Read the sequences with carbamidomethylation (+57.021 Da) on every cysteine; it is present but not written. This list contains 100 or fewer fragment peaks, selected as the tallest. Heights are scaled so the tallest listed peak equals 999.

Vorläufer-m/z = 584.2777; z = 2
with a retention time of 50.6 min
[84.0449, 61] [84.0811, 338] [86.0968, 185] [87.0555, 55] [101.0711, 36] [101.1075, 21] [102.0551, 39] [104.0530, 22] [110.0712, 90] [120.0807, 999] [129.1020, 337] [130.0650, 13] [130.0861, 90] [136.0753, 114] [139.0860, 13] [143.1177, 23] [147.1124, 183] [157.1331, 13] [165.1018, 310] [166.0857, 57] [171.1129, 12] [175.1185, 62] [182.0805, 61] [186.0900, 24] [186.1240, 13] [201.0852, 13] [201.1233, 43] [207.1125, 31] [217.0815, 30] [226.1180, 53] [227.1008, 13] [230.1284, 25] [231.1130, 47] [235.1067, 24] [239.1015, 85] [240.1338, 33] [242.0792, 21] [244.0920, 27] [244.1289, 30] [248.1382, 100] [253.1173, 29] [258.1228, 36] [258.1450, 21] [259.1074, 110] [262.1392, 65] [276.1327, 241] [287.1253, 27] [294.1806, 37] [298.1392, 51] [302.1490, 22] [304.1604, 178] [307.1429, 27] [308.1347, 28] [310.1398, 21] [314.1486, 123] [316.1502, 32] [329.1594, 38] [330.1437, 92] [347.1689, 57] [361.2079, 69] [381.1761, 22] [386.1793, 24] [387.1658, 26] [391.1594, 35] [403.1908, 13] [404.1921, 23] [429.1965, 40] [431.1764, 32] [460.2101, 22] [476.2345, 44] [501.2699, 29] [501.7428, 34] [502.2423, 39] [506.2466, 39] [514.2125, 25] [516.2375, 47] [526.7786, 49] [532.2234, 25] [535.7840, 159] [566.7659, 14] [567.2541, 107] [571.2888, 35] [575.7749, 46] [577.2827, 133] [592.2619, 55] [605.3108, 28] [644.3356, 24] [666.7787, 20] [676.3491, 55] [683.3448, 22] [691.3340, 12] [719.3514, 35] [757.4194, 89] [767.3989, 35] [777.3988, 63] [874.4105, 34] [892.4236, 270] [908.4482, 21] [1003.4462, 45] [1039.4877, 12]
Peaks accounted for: 147.1124 = y1 +K, 262.1392 = y2 +D, 361.2079 = y3 +V, 476.2345 = y4 +D, 577.2827 = y5 +T, 676.3491 = y6 +V, 777.3988 = y7 +T, 892.4236 = y8 +D, 276.1327 = b2 +FQ, 391.1594 = b3 +D, 129.1020 = y1-H2O, 130.0861 = y1-NH3, 244.1289 = y2-H2O, 874.4105 = y8-H2O, 501.7428 = y9-H2O^2+, 258.1228 = b2-H2O, 259.1074 = b2-NH3, 248.1382 = a2, 298.1392 = int DTV-H2O, 316.1502 = int DTV, 431.1764 = int TDVD, 84.0449 = imm. Q-NH3, 84.0811 = imm. K-NH3, 101.0711 = imm. Q, 101.1075 = imm. K, 120.0807 = imm. F, 502.2423 = y9-H2O^2+ isotope
Sequence: FQDTVTDVDK
Reliability: 99%
Modified residues: none; Calculated monoisotopic mass: 1166.5455 Da; Mass error: -4.0 ppm; Explained intensity: 51%; Protein match: GPI-anchor transamidase component PIGT (PIGT, Q969N2); Organism: Homo sapiens; Observed mass: 1166.541 Da; Order taken from the database: F1-Q2

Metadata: Taxonomy: Homo sapiens. Conditions of this sample: strain: K562; treatment: none (nuclear proteome); extract: nuclear extract, FASP digest; method: label-free, SAX fractionation; fraction: SAX pH 8. Fragmentation used: HCD.